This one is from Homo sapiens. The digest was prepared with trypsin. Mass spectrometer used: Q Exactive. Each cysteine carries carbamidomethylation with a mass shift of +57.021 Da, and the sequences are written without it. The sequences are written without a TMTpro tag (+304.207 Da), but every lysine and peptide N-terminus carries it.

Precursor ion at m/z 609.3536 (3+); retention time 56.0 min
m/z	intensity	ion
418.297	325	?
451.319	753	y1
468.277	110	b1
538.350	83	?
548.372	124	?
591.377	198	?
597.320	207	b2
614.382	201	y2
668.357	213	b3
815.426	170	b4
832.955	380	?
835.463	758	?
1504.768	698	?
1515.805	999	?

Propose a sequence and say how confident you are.
YEAFLQRYK (0.99)

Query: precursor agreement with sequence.
Error +0.3 ppm vs. calculated m/z 609.3534.

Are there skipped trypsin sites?
It contains 1, located after R7.